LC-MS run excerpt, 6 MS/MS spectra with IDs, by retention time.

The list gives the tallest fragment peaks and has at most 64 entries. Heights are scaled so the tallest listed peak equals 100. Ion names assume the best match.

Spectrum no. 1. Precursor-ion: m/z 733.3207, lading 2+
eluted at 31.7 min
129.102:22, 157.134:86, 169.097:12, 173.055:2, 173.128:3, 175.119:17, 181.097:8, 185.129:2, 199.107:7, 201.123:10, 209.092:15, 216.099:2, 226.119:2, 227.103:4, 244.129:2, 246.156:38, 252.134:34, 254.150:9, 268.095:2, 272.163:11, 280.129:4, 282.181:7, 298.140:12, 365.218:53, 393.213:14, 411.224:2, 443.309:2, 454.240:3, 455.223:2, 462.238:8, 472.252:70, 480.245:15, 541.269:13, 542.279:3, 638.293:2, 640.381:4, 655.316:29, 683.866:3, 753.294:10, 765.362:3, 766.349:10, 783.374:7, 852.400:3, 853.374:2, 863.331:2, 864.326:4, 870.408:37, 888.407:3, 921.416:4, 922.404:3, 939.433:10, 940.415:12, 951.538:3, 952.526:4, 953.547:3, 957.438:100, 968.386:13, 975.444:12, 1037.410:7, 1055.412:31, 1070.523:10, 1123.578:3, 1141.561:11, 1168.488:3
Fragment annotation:
* 175.119 = y1
* 246.156 = y2
* 472.252 = y4
* 753.294 = y6
* 968.386 = y8
* 1055.412 = y9
* 227.103 = b2
* 298.140 = b3
* 411.224 = b4
* 454.240 = y4-H2O
* 455.223 = y4-NH3
* 541.269 = y5-H3PO4
* 655.316 = y6-H3PO4
* 783.374 = y7-H3PO4
* 864.326 = y7-NH3
* 870.408 = y8-H3PO4
* 957.438 = y9-H3PO4
* 1037.410 = y9-H2O
* 1070.523 = y10-H3PO4
* 1141.561 = y11-H3PO4
* 209.092 = b2-H2O
* 280.129 = b3-H2O
* 393.213 = b4-H2O
* 480.245 = b5-H2O
* 199.107 = a2
* 157.134 = AI-CO internal
* 169.097 = PA internal
* 173.128 = IS-CO internal
* 185.129 = AI internal
* 201.123 = IS internal
* 216.099 = SQ internal
* 254.150 = AIS-H2O internal
* 272.163 = AIS internal
* 282.181 = PAI internal
Best candidate: EPAISSQNS[Phospho]PEAR
Match confidence: confident
Modified residues: phosphorylation on S9; Formula: C56H93N18O26P; Theoretical neutral mass: 1464.6246 Da; Intensity explained: 73%; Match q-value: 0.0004; Protein match: Transcription elongation factor A protein 1 (Tcea1, P10711); Protein positions: 92-104

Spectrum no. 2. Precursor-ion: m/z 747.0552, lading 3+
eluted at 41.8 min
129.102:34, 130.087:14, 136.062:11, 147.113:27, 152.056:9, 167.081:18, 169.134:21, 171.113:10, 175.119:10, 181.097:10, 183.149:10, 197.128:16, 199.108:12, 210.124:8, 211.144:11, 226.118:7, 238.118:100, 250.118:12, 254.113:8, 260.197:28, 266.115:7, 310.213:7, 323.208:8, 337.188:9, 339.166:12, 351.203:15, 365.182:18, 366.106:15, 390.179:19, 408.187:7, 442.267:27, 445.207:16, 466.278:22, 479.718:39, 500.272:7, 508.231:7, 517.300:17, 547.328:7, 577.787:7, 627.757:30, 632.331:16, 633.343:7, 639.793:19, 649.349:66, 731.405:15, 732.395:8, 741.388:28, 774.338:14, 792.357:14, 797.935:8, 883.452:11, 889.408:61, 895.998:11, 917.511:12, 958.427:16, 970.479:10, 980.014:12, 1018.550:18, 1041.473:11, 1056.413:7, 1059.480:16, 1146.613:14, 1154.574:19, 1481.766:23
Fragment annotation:
* 147.113 = y1
* 731.405 = y6
* 917.511 = y8
* 1018.550 = y9
* 1146.613 = y10
* 1481.766 = y13
* 741.388 = y13²⁺
* 797.935 = y14²⁺
* 895.998 = y16²⁺
* 211.144 = b2
* 129.102 = y1-H2O
* 130.087 = y1-NH3
* 633.343 = y11-H2O²⁺
* 732.395 = y13-H2O²⁺
* 351.203 = b4-H3PO4
* 547.328 = b6-H3PO4
* 183.149 = a2
* 310.213 = PVI internal
Best candidate: IPS[Phospho]APVIPTHQTSVTTERPK
Match confidence: fairly confident
Modified residues: phosphorylation on S3; Formula: C95H160N27O33P; Theoretical neutral mass: 2238.1409 Da; Intensity explained: 24%; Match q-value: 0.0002; Protein match: Oxysterol-binding protein (Osbpl7, A2A716); Protein positions: 219-238

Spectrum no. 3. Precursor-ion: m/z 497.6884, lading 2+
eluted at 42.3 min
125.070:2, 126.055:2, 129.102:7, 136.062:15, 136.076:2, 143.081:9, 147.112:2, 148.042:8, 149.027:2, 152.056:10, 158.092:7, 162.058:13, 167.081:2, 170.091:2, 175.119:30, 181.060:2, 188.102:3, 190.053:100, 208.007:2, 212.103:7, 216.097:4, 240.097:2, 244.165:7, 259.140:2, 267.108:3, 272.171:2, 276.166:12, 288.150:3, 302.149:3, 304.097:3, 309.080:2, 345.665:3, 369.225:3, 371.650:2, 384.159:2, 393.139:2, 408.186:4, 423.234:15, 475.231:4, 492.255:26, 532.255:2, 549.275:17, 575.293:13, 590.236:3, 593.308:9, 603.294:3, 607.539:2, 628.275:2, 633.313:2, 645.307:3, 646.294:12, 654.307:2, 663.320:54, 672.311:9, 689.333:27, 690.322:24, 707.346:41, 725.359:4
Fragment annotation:
* 175.119 = y1
* 276.166 = y2
* 423.234 = y3
* 590.236 = y4
* 190.053 = b1
* 304.097 = b2
* 158.092 = y1-NH3
* 259.140 = y2-NH3
* 492.255 = y4-H3PO4
* 593.308 = y5-H3PO4
* 707.346 = y6-H3PO4
* 240.097 = b2-CH4SO
* 162.058 = a1
* 188.102 = NT-CO internal
* 216.097 = NT internal
Best candidate: [Acetyl]-M[Oxidation]NTS[Phospho]FTR
Match confidence: confident
Modified residues: acetylation on the N-terminus, oxidation on M1 and phosphorylation on S4; Formula: C37H60N11O17PS; Theoretical neutral mass: 993.3627 Da; Intensity explained: 48%; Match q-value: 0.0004; Protein match: 2',3'-cyclic-nucleotide 3'-phosphodiesterase (Cnp, P16330); Protein positions: 1-7

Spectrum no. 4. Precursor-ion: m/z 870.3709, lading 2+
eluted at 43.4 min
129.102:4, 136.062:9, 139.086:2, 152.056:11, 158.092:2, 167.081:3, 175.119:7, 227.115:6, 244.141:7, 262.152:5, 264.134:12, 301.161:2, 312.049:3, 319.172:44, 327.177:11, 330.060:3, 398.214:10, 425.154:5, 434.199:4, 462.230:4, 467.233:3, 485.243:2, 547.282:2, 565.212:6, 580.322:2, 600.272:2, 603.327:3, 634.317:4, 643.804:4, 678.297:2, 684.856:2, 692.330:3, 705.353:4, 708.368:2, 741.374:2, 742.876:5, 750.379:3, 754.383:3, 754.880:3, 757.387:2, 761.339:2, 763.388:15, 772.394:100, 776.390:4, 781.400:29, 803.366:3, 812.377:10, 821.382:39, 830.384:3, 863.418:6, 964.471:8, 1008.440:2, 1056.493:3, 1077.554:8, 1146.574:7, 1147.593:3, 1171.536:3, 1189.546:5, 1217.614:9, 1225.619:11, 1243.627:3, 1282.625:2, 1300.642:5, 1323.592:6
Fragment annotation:
* 175.119 = y1
* 262.152 = y2
* 319.172 = y3
* 434.199 = y4
* 547.282 = y5
* 634.317 = y6
* 705.353 = y7
* 776.390 = y8
* 863.418 = y9
* 964.471 = y10
* 1077.554 = y11
* 244.141 = b2
* 425.154 = b3
* 158.092 = y1-NH3
* 301.161 = y3-H2O
* 1146.574 = y12-H3PO4
* 1217.614 = y13-H3PO4
* 227.115 = b2-NH3
* 327.177 = b3-H3PO4
* 398.214 = b4-H3PO4
* 565.212 = b5-H3PO4
* 678.297 = b6-H3PO4
* 1323.592 = b13-H3PO4
* 821.382 = precursor-H3PO4²⁺
Best candidate: SRT[Phospho]AS[Phospho]LTSAASIDGSR
Match confidence: fairly confident
Not ruled out: S[Phospho]RTAS[Phospho]LTSAASIDGSR [doubtful]
The peaks do not settle the modification site.
Modified residues: phosphorylation on T3 and phosphorylation on S5; Formula: C62H112N22O32P2; Theoretical neutral mass: 1738.7288 Da; Intensity explained: 41%; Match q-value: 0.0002; Protein match: Protein NDRG2 (Ndrg2, Q9QYG0); Protein positions: 328-343

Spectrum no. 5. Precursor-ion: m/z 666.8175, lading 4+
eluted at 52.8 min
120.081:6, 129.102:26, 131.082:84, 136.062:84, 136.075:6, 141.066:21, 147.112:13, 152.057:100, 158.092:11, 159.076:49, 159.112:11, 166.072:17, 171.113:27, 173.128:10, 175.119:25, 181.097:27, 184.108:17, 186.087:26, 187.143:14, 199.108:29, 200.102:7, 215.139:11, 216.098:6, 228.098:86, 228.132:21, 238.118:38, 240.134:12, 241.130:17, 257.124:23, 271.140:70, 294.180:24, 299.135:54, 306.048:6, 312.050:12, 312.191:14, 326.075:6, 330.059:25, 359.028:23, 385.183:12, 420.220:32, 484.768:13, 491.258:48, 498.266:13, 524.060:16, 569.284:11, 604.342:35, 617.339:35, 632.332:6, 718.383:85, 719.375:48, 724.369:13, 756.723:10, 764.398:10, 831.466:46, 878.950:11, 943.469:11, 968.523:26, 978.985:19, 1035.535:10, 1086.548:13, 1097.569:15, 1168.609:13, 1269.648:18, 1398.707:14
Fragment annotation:
* 175.119 = y1
* 420.220 = y4
* 491.258 = y5
* 604.342 = y6
* 718.383 = y7
* 831.466 = y8
* 968.523 = y9
* 484.768 = y9²⁺
* 1097.569 = y10
* 1168.609 = y11
* 1269.648 = y12
* 1398.707 = y13
* 878.950 = y16²⁺
* 943.469 = y17²⁺
* 978.985 = y18²⁺
* 1035.535 = y19²⁺
* 724.369 = y20³⁺
* 756.723 = y21³⁺
* 159.076 = b2
* 326.075 = b3
* 158.092 = y1-NH3
* 141.066 = b2-H2O
* 228.098 = b3-H3PO4
* 299.135 = b4-H3PO4
* 131.082 = a2
* 171.113 = PT-CO internal
* 181.097 = PT-H2O internal
* 187.143 = TL-CO internal
* 199.108 = PT internal
* 215.139 = TL internal
* 294.180 = PTL-H2O internal
* 312.191 = PTL internal
Best candidate: SAS[Phospho]APTLAETEKETAEHLNLAGTSR
Match confidence: fairly confident
Not ruled out: S[Phospho]ASAPTLAETEKETAEHLNLAGTSR [doubtful]
The peaks do not settle the modification site.
Modified residues: phosphorylation on S3; Formula: C107H179N32O45P; Theoretical neutral mass: 2663.2440 Da; Intensity explained: 55%; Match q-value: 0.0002; Protein match: PTPRF interacting protein, binding protein 1 (liprin beta 1) (Ppfibp1, F6YZ95); Protein positions: 97-121

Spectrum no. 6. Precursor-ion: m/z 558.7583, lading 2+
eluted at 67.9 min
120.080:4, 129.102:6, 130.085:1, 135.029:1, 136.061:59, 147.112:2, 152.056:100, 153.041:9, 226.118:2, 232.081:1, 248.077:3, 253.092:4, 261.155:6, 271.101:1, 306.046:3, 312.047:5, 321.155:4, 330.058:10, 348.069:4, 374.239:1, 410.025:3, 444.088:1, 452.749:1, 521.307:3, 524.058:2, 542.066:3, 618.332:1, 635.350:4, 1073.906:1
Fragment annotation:
* 147.112 = y1
* 261.155 = y2
* 374.239 = y3
* 521.307 = y4
* 635.350 = y5
* 129.102 = y1-H2O
* 130.085 = y1-NH3
* 120.080 = imm F
Best candidate: T[Phospho]QATNFINK
Match confidence: fairly confident
Not ruled out: TQAT[Phospho]NFINK [doubtful]
The peaks do not settle the modification site.
Modified residues: phosphorylation on T1; Formula: C45H74N13O18P; Theoretical neutral mass: 1115.5012 Da; Intensity explained: 11%; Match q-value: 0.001; Protein match: Secretoglobin, family 1B, member 30 (Scgb1b30, A2BH64); Protein positions: 77-85

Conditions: Derived from Mus musculus. Recorded for this sample: extract: phosphopeptides (titanium dioxide enrichment). The digest was prepared with trypsin. These spectra were measured on Q Exactive.